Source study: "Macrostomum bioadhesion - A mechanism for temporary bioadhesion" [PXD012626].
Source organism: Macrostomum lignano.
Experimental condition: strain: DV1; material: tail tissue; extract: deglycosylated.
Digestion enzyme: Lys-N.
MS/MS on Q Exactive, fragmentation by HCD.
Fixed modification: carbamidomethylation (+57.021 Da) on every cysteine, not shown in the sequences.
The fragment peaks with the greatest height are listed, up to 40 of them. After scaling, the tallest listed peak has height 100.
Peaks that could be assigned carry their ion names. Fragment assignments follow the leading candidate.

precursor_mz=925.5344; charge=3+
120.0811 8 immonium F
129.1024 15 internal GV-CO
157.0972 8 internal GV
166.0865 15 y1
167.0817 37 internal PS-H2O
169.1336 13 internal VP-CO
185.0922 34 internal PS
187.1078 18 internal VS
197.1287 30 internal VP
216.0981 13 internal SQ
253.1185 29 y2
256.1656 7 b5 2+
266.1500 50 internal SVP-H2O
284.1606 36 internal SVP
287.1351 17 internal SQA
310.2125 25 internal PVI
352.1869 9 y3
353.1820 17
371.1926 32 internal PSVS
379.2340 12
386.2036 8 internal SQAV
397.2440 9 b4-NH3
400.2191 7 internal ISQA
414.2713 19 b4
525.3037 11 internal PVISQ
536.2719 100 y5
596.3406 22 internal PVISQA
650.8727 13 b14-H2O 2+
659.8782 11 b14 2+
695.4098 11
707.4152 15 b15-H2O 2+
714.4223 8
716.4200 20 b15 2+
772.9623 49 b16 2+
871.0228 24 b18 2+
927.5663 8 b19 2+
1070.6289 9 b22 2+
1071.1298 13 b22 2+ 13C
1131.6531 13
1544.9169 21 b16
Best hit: KVSVPVIGGHSGVTIIPVISQAVPSVSF
P(correct): 0.90
Elemental formula: C128H212N32O36 | Share of listed intensity explained: 92% | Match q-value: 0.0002 | Stretches of unproven order: K1-V4, V6-T14, P17-V18, S20-A22, P24-S25